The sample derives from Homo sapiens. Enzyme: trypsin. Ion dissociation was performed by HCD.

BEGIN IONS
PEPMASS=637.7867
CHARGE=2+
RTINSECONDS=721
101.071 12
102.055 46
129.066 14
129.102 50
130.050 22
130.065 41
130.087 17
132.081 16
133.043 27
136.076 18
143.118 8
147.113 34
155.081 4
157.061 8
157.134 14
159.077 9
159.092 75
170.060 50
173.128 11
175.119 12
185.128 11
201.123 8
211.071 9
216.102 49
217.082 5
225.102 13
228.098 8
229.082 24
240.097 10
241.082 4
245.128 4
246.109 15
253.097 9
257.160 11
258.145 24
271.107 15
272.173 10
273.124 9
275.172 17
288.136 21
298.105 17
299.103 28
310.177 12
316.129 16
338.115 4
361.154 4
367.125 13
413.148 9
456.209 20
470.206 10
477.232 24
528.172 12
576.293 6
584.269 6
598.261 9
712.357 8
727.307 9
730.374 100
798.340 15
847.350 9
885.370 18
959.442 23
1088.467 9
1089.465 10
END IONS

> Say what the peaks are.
{"147.113": "y1+ +K", "275.172": "y2+ +Q", "477.232": "y4+ +SN[Deamidated]", "576.293": "y5+ +V", "730.374": "y7+ +PG", "959.442": "y10+ +GGD", "316.129": "b2+ +WE", "798.340": "b8+", "885.370": "b9+ +S", "129.102": "y1-H2O+", "130.087": "y1-NH3+", "257.160": "y2-H2O+", "258.145": "y2-NH3+", "712.357": "y7-H2O+", "288.136": "a2+", "456.209": "internal PGVSN[Deamidated]", "584.269": "internal PGVSN[Deamidated]Q", "101.071": "Q immonium", "102.055": "E immonium", "159.092": "W immonium"}

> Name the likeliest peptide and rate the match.
WEGGDPGVSN[Deamidated]QK (99%)

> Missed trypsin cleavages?
No.

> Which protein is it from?
Heat shock 70 kDa protein 12A (HSPA12A, O43301), residues 87 to 98.

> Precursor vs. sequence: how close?
m/z (calc) = 637.7860; error = +1.1 ppm.